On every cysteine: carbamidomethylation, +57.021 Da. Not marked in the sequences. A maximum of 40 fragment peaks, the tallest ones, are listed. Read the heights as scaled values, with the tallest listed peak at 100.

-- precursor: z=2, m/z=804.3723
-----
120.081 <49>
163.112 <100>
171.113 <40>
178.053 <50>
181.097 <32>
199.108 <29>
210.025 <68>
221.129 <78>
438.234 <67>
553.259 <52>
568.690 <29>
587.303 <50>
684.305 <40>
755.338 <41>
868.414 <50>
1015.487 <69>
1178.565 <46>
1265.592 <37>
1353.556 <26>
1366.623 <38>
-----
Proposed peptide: SGPTSYFLAMN(+0.98)GSFK, firm, 99%
Modifications: deamidation on N11; Elemental formula: C73H106N16O23S; Calculated mass: 1606.7337 Da; Backbone bonds with an ion: 9 of 14; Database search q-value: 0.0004
What each peak is: Imm-F = 120.081 | PT-CO internal = 171.113 | PT-H2O internal = 181.097 | PT internal = 199.108 | y4 = 438.234 | y5 = 553.259 | y6 = 684.305 | y7 = 755.338 | y8 = 868.414 | y9 = 1015.487 | y10 = 1178.565 | y11 = 1265.592 | y12 = 1366.623

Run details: Protein cleavage by trypsin. The peptide ions were fragmented by HCD; the mass spectrometer was Q Exactive.